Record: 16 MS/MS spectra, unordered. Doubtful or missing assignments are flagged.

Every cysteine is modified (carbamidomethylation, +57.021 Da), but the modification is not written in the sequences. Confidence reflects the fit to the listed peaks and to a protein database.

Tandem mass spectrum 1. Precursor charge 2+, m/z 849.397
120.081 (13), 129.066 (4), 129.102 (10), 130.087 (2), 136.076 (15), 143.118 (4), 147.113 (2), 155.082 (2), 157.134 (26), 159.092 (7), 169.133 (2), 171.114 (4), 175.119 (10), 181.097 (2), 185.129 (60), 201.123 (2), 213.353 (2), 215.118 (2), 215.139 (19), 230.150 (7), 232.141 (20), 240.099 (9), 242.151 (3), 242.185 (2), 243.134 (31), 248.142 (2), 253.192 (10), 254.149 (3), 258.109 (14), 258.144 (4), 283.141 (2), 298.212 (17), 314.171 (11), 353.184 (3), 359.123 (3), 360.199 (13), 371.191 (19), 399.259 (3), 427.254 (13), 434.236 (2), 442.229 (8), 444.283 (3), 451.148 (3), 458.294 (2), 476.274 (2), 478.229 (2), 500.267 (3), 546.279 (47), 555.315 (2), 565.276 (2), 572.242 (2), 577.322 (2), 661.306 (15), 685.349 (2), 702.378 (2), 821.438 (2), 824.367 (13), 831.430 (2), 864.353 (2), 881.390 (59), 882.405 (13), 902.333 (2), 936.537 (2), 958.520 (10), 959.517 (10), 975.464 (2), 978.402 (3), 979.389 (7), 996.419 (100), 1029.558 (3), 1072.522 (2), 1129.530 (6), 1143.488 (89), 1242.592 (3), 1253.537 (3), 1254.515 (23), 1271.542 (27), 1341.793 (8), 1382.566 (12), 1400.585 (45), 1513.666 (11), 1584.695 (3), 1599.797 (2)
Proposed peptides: no confident match
Observed mass: 1696.779 Da

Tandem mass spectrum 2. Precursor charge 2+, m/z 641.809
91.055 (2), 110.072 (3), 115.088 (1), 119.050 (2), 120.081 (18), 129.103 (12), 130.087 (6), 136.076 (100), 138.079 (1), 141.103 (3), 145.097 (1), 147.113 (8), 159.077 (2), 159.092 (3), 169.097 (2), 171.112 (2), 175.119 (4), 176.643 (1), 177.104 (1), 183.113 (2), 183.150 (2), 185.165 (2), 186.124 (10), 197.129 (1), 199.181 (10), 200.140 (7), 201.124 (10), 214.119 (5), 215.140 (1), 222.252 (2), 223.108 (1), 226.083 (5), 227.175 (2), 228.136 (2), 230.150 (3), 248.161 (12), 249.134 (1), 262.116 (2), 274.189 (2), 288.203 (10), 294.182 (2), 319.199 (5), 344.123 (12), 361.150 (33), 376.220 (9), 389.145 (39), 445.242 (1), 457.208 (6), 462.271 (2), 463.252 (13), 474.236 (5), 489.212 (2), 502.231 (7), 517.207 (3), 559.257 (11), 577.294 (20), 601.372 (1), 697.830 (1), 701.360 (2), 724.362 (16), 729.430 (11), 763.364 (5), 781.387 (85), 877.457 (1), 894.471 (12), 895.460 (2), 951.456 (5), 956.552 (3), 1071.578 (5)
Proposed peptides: no confident match
Observed mass: 1281.603 Da

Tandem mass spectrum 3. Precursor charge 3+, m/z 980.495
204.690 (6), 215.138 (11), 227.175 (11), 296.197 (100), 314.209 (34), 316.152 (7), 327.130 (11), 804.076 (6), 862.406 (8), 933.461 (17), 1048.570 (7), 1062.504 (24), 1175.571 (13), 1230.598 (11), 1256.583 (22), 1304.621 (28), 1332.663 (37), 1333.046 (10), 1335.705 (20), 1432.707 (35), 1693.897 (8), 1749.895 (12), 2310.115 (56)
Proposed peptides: no reliable match
Observed mass: 2938.463 Da

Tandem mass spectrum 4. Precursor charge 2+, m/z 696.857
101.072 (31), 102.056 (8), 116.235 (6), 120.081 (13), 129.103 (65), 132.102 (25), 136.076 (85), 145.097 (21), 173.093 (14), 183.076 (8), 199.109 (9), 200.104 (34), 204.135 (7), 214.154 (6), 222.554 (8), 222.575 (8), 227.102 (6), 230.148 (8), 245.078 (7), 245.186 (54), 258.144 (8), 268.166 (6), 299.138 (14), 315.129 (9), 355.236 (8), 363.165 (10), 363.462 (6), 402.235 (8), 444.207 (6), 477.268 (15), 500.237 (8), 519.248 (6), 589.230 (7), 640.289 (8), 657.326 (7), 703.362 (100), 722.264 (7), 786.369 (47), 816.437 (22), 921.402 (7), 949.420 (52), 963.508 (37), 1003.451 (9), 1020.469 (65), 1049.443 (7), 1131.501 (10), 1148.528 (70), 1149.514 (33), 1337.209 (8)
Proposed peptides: unassigned
Observed mass: 1391.699 Da

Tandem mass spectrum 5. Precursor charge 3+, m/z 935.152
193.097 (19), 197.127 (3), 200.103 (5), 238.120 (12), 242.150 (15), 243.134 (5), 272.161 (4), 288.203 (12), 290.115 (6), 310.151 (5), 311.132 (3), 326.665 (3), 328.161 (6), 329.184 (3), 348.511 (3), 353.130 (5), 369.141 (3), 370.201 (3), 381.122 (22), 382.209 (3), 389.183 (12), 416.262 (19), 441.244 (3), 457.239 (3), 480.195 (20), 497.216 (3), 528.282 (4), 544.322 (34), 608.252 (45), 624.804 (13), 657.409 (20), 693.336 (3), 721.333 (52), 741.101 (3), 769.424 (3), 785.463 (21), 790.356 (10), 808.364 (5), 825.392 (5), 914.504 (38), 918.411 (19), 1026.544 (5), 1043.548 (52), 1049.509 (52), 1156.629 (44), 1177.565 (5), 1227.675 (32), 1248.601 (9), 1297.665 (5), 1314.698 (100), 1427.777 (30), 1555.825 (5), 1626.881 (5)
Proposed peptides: no confident match
Observed mass: 2802.434 Da

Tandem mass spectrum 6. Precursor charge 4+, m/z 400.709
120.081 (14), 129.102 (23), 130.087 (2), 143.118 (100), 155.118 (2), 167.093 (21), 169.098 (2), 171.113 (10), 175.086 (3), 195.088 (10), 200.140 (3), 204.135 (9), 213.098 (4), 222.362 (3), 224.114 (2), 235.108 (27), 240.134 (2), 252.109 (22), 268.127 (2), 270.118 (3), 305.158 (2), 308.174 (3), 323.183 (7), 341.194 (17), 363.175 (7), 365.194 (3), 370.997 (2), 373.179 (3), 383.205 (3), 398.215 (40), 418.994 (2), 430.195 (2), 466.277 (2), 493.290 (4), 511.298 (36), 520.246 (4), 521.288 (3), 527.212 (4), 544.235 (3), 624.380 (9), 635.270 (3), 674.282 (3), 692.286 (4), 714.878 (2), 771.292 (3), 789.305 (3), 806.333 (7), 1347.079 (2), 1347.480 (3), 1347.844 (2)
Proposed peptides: not identified
Observed mass: 1598.807 Da

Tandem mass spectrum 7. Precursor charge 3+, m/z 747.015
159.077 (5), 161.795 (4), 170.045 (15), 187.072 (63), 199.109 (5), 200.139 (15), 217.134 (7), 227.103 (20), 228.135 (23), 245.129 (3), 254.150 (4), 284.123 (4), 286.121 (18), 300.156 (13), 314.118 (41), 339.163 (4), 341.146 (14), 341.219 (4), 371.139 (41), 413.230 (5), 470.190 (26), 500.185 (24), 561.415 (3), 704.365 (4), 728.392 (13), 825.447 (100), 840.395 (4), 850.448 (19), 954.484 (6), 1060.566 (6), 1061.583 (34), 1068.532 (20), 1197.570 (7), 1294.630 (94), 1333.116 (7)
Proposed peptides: no peptide assigned
Observed mass: 2238.023 Da

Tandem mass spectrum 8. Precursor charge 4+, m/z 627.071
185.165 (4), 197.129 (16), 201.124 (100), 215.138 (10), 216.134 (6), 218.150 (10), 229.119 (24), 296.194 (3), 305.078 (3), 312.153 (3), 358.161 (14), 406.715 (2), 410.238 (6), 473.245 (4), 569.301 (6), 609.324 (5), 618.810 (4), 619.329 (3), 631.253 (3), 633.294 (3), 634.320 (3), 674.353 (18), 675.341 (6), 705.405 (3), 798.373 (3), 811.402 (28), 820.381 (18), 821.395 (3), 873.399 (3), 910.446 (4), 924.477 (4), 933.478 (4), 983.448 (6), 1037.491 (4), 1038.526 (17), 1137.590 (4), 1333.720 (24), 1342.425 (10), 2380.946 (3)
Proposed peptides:
1. DIEISKNEDGAPVVNLHGDAAAAAK, 90%
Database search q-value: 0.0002; Observed mass: 2504.255 Da
Ions assigned: [(197.129, "int PV"), (201.124, "a2"), (216.134, "y5 2+"), (218.150, "y2"), (229.119, "b2"), (296.194, "int PVV"), (358.161, "b3"), (410.238, "int PVVN"), (569.301, "y12 2+"), (674.353, "y8"), (811.402, "y9"), (910.446, "y19 2+"), (924.477, "y10"), (1038.526, "y11"), (1137.590, "y12"), (1333.720, "y14")]

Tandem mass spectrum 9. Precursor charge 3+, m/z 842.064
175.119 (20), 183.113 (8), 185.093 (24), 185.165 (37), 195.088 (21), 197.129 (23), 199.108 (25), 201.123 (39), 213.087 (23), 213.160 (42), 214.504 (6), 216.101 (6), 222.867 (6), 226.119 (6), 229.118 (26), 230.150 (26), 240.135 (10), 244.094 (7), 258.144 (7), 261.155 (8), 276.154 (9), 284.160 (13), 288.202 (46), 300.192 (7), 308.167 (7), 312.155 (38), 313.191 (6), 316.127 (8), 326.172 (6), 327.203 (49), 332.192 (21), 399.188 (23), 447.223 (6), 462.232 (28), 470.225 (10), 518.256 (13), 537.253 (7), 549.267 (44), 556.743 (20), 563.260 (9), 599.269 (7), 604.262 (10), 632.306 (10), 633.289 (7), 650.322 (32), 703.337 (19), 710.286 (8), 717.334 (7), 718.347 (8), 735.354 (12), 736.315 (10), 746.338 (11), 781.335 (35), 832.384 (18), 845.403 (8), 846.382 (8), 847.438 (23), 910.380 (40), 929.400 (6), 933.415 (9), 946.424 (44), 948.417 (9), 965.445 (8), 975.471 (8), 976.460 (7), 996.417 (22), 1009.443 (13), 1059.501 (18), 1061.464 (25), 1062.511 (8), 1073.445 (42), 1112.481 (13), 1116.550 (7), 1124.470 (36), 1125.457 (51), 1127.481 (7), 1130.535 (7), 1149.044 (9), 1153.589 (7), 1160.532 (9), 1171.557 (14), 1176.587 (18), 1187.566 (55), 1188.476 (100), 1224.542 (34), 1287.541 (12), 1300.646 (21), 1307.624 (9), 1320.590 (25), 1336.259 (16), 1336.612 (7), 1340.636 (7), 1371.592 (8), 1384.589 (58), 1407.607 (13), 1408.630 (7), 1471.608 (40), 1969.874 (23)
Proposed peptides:
1. LDPTKPEDKEFVENM(+15.99)WSWEK, 99%
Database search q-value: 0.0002; Observed mass: 2523.170 Da
Ions assigned: [(201.123, "a2"), (229.118, "b2"), (258.144, "y2-H2O"), (276.154, "y2"), (326.172, "b3"), (462.232, "y3"), (549.267, "y4"), (604.262, "y9-NH3 2+"), (717.334, "y5-H2O"), (735.354, "y5"), (996.417, "y7"), (1061.464, "y8-CH4SO"), (1125.457, "y8"), (1153.589, "b10"), (1160.532, "y9-CH4SO"), (1224.542, "y9"), (1300.646, "b11"), (1371.592, "y10"), (1969.874, "y15")]

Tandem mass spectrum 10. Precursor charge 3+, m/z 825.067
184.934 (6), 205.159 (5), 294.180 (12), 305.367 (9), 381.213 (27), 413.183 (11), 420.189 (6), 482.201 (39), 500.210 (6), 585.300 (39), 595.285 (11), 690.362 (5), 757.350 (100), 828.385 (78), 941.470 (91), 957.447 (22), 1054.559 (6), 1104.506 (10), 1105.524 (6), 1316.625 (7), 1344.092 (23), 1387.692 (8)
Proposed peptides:
1. (-17.03)-QGFPSITDTGVADFILAGDGFSFK, 90%
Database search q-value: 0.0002; Observed mass: 2472.179 Da
Ions assigned: [(294.180, "y2"), (381.213, "y3"), (413.183, "b4"), (482.201, "b5-H2O"), (500.210, "b5"), (585.300, "y5"), (595.285, "b6-H2O"), (757.350, "y7"), (828.385, "y8"), (941.470, "y9"), (1054.559, "y10"), (1387.692, "y13")]

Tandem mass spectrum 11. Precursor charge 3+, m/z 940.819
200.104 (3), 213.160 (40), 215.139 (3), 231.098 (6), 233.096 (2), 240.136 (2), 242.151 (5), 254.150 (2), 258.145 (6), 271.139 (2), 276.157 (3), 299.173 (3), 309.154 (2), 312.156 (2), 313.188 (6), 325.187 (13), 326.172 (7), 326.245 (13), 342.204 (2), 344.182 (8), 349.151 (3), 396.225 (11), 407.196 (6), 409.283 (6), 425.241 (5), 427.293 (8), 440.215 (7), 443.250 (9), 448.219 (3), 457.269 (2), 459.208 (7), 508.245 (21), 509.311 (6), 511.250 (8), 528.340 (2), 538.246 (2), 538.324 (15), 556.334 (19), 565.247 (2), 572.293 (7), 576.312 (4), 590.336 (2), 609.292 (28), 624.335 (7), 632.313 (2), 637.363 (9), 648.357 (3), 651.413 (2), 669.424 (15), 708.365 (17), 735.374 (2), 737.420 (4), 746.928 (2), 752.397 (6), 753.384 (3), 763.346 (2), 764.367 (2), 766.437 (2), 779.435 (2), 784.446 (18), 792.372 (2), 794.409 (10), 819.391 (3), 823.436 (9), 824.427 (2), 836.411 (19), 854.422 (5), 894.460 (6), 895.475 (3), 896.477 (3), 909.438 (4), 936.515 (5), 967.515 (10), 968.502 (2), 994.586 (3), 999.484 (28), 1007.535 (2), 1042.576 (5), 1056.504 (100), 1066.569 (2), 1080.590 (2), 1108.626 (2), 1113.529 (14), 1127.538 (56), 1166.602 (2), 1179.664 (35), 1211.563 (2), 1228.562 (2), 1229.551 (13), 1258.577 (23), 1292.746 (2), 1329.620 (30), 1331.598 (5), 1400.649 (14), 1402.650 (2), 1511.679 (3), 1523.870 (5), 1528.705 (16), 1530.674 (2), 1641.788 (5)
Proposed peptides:
1. VIITEIDPINALQAAMAGYQVTTMEK, 99%
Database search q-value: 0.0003; Observed mass: 2819.435 Da
Ions assigned: [(200.104, "int QA"), (213.160, "b2"), (215.139, "int IT"), (231.098, "int TE"), (233.096, "int TM"), (242.151, "int LQ"), (258.145, "y2-H2O"), (271.139, "int QAA"), (276.157, "y2"), (299.173, "int INA"), (313.188, "int ALQ"), (325.187, "int PIN"), (326.172, "int IDP"), (326.245, "b3"), (344.182, "int ITE"), (349.151, "int GYQ"), (396.225, "int PINA"), (407.196, "y3"), (409.283, "b4-H2O"), (427.293, "b4"), (440.215, "int DPIN"), (448.219, "int GYQV"), (457.269, "int IITE"), (459.208, "int TEID"), (508.245, "y4"), (509.311, "int PINAL"), (528.340, "a5"), (538.324, "b5-H2O"), (556.334, "b5"), (609.292, "y5"), (637.363, "int PINALQ"), (651.413, "b6-H2O"), (669.424, "b6"), (708.365, "y6"), (766.437, "b7-H2O"), (784.446, "b7"), (819.391, "y7-NH3"), (836.411, "y7"), (994.586, "b9"), (999.484, "y8"), (1056.504, "y9"), (1108.626, "b10"), (1127.538, "y10"), (1179.664, "b11"), (1258.577, "y11"), (1292.746, "b12"), (1329.620, "y12"), (1400.649, "y13"), (1511.679, "y14-NH3"), (1528.705, "y14"), (1641.788, "y15")]

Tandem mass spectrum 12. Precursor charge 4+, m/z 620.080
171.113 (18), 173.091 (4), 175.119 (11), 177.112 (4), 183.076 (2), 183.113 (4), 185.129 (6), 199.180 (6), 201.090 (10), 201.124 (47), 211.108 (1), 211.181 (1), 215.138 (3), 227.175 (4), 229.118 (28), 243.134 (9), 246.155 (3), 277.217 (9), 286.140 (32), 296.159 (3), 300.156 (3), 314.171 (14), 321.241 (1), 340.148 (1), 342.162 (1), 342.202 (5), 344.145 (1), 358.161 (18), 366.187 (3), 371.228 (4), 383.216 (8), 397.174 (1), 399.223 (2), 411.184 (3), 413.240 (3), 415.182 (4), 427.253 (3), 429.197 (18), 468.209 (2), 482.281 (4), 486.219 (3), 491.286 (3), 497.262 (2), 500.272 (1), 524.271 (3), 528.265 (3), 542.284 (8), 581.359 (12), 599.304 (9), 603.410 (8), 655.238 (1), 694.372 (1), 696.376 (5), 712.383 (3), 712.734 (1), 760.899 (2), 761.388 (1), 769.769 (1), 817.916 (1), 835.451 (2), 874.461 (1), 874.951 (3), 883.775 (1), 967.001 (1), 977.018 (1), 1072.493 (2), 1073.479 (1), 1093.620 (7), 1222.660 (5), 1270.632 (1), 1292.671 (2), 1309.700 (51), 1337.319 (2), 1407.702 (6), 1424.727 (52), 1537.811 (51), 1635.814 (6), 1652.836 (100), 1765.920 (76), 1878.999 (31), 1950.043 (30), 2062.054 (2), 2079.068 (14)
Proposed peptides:
1. GIDLEALLDLDSEQLRDVVHAR, 99%
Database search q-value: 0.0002; Observed mass: 2476.291 Da
Ions assigned: [(171.113, "b2"), (175.119, "y1"), (185.129, "int AL"), (199.180, "int LL-CO"), (201.124, "int ID-CO"), (215.138, "int LE-CO"), (227.175, "int LL"), (229.118, "int ID"), (243.134, "int LE"), (246.155, "y2"), (286.140, "b3"), (296.159, "int LEA-H2O"), (314.171, "int LEA"), (340.148, "int DLE-H2O"), (342.202, "int IDL"), (344.145, "int DLD"), (358.161, "int DLE"), (366.187, "y3-NH3"), (371.228, "a4"), (383.216, "y3"), (399.223, "b4"), (413.240, "int ALLD"), (427.253, "int LEAL"), (429.197, "int DLEA"), (482.281, "y4"), (500.272, "a5"), (528.265, "b5"), (581.359, "y5"), (599.304, "b6"), (694.372, "b7-H2O"), (696.376, "y6"), (712.383, "b7"), (760.899, "y13-NH3 2+"), (817.916, "y14-H2O 2+"), (835.451, "y7-NH3"), (874.461, "y15-H2O 2+"), (874.951, "y15-NH3 2+"), (967.001, "y17-NH3 2+"), (1093.620, "y9"), (1222.660, "y10"), (1292.671, "y11-NH3"), (1309.700, "y11"), (1407.702, "y12-NH3"), (1424.727, "y12"), (1537.811, "y13"), (1635.814, "y14-NH3"), (1652.836, "y14"), (1765.920, "y15"), (1878.999, "y16"), (1950.043, "y17"), (2062.054, "y18-NH3"), (2079.068, "y18")]

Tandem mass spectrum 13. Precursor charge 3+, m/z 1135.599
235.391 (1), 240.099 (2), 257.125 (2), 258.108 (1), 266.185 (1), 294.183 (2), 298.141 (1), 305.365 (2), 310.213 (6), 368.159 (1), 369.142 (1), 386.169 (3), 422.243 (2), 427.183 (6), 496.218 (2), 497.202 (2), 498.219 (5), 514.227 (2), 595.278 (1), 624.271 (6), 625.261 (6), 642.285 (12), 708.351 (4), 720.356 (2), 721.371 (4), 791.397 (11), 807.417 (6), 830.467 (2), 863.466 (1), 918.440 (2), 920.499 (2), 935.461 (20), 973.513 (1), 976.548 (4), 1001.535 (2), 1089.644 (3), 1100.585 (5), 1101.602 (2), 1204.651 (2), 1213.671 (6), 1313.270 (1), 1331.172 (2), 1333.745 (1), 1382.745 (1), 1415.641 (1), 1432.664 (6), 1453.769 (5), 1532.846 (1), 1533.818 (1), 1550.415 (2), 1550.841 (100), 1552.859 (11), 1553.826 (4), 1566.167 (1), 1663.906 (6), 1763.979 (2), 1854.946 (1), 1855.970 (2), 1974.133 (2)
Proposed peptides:
1. QQEQQPPVPAEEAPLVLPPINEAVAAIIDEAK, 90%
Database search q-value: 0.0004; Observed mass: 3403.775 Da
Ions assigned: [(240.099, "b2-NH3"), (257.125, "b2"), (258.108, "int QE"), (294.183, "int PPV"), (298.141, "int PAE"), (310.213, "int PLV"), (368.159, "b3-H2O"), (369.142, "b3-NH3"), (386.169, "b3"), (422.243, "int QPPV"), (427.183, "int PAEE"), (496.218, "b4-H2O"), (497.202, "b4-NH3"), (498.219, "int PAEEA"), (514.227, "b4"), (624.271, "b5-H2O"), (625.261, "b5-NH3"), (642.285, "b5"), (830.467, "y8"), (918.440, "b8-NH3"), (935.461, "b8"), (1333.745, "y26 2+"), (1415.641, "b13-NH3"), (1432.664, "b13"), (1453.769, "y14"), (1532.846, "y15-H2O"), (1533.818, "y15-NH3"), (1550.841, "y15"), (1663.906, "y16"), (1854.946, "b17")]

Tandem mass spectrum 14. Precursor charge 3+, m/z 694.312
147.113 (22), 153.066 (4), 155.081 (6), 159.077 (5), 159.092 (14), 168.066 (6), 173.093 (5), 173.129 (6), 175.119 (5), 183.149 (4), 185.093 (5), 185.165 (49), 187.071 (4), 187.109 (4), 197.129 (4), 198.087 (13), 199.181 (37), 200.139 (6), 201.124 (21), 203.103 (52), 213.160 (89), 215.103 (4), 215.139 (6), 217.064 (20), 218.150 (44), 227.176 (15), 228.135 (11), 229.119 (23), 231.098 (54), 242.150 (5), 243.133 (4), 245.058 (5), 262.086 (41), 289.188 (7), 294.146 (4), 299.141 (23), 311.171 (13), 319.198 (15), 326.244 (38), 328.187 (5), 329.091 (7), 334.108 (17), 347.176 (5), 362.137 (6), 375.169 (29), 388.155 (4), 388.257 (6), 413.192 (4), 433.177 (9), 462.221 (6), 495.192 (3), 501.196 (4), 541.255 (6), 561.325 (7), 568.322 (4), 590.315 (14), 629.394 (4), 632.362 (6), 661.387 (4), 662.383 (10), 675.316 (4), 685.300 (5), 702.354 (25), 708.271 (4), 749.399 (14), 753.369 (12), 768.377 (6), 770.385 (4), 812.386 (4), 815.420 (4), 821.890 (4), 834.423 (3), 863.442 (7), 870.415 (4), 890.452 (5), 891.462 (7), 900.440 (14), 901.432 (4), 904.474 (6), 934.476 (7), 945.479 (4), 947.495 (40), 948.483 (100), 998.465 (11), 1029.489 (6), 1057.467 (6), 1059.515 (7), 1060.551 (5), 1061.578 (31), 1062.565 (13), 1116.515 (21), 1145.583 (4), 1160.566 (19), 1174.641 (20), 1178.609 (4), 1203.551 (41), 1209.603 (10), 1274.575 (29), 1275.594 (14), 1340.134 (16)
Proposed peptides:
1. M(+15.99)NIAM(+15.99)DVASSEFYKEDAK, 99%
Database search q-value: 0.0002; Observed mass: 2079.914 Da
Ions assigned: [(147.113, "y1"), (198.087, "b2-CH4SO"), (200.139, "y2-H2O"), (201.124, "y2-NH3"), (218.150, "y2"), (245.058, "b2-NH3"), (262.086, "b2"), (311.171, "b3-CH4SO"), (334.108, "int AM(+15.99)D"), (347.176, "a3"), (362.137, "int M(+15.99)DV"), (375.169, "b3"), (433.177, "int AM(+15.99)DV"), (462.221, "y4"), (590.315, "y5"), (708.271, "b6"), (753.369, "y6"), (900.440, "y7"), (1029.489, "y8"), (1116.515, "y9"), (1203.551, "y10"), (1274.575, "y11")]

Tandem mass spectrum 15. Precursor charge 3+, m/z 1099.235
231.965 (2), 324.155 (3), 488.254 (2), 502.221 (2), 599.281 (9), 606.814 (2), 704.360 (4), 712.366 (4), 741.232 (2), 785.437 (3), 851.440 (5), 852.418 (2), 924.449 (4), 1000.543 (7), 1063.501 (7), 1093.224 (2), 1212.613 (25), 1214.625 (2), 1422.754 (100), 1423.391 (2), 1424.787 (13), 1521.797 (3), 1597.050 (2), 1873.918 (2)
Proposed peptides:
1. ILAQYDFPDPPEFQLVPLPDTNPLLTGER, 90%
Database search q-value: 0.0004; Observed mass: 3294.683 Da
Ions assigned: [(324.155, "int PPE"), (599.281, "int PPEFQ"), (606.814, "y11 2+"), (704.360, "b6"), (712.366, "int PPEFQL"), (785.437, "y7"), (851.440, "b7"), (1000.543, "y9"), (1063.501, "b9"), (1093.224, "precursor-H2O 3+"), (1212.613, "y11"), (1214.625, "y22-NH3 2+"), (1422.754, "y13"), (1521.797, "y14"), (1873.918, "b16")]

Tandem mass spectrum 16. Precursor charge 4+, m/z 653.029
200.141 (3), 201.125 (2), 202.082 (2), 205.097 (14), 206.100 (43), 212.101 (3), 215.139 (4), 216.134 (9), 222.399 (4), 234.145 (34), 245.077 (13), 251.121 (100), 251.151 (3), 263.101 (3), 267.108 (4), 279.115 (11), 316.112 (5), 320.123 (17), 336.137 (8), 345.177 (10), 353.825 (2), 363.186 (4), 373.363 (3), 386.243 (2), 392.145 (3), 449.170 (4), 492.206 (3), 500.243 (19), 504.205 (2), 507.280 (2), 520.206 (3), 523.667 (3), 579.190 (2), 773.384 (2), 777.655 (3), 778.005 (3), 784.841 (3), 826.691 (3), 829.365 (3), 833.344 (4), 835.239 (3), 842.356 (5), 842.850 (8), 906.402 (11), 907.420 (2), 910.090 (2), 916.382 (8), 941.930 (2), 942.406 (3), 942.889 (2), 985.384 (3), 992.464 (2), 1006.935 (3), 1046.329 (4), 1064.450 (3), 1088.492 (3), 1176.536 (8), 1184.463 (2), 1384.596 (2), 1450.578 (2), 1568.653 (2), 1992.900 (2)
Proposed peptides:
1. MFGFDEAKDNYDNAYRGDHESK, 99%
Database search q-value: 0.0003; Observed mass: 2608.087 Da
Ions assigned: [(200.141, "int AK"), (205.097, "int FG"), (216.134, "y2-H2O"), (234.145, "y2"), (245.077, "int DE"), (251.121, "a2"), (263.101, "int FD"), (267.108, "int HE"), (279.115, "b2"), (316.112, "int DEA"), (320.123, "int GFD"), (336.137, "b3"), (345.177, "y3-H2O"), (363.186, "y3"), (392.145, "int FDE"), (500.243, "y4"), (777.655, "y20 3+"), (784.841, "y13 2+"), (826.691, "y21 3+"), (833.344, "y14-H2O 2+"), (842.356, "y14 2+"), (906.402, "y15 2+"), (941.930, "y16 2+"), (1176.536, "y10"), (1568.653, "y13")]

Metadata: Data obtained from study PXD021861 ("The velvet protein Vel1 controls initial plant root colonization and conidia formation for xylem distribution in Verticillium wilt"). Sample species: Verticillium dahliae JR2. Mycelium grown 72 h in potato dextrose medium; lysate GFP-Trap pull-down, glycine elution, chloroform-methanol precipitation, RapiGest, trypsin digestion, StageTip cleanup; nanoLC on PepMap C18 50 cm column, Q Exactive HF, HCD, label-free quantification. The protease used was trypsin. Spectra were acquired on Q Exactive HF. Charge deconvolution was applied to those fragments whose charge was readable.